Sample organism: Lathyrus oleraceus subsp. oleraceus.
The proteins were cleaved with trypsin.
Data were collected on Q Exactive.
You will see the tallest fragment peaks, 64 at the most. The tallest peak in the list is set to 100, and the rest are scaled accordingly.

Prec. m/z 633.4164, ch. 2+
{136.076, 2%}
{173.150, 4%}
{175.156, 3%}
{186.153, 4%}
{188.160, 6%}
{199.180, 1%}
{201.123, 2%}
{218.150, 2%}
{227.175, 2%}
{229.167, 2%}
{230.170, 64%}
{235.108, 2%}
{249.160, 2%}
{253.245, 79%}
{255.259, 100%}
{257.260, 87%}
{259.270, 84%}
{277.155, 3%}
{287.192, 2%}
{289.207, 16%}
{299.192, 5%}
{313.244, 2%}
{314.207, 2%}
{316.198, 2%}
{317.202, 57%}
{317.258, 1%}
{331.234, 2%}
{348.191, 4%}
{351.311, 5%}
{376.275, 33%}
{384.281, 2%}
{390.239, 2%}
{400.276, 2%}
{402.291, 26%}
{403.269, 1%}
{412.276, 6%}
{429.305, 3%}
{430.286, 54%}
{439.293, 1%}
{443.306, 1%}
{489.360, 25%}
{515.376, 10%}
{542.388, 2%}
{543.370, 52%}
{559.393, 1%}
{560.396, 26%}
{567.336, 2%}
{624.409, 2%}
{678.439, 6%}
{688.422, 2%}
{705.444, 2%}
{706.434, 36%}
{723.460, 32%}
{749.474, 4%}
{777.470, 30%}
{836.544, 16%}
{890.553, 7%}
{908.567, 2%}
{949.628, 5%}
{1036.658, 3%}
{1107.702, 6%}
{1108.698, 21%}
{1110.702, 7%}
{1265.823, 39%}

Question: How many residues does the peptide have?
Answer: 7 amino acid residues.

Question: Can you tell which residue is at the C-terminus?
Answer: Lysine, K.

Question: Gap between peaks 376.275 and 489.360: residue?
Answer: The interval measures 113.085 and matches leucine or isoleucine (L/I), residue mass 113.084.

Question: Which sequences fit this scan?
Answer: [TMT6plex]-SIIYALK[TMT6plex] [very high]

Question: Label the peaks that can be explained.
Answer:
136.08  imm(Y)
199.18  internal II-CO
227.18  internal II
230.17  intact tag
235.11  internal YA
249.16  internal IY-CO
277.16  internal IY
289.21  a1
317.20  b1
348.19  internal IYA
376.28  y1
390.24  internal IIY
402.29  a2
412.28  b2-H2O
430.29  b2
489.36  y2
515.38  a3
542.39  y3-H2O
543.37  b3
560.40  y3
624.41  p-H2O++
678.44  a4
688.42  b4-H2O
706.43  b4
723.46  y4
749.47  a5
777.47  b5
836.54  y5
890.55  b6
949.63  y6
1265.82  p

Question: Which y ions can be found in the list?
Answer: y1, y2, y3, y4, y5 and y6.

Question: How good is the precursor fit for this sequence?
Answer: m/z calculated: 633.4153. Resulting error: +1.7 ppm.

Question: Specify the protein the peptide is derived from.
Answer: Legumin A2 (LEGA2, P15838, Pisum sativum), residues 405 to 411; it is shared, with other genes numbering 5.

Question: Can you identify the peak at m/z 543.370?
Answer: Peak at m/z 543.370, assigned b3: the first 3 residues (SII), charge 1+.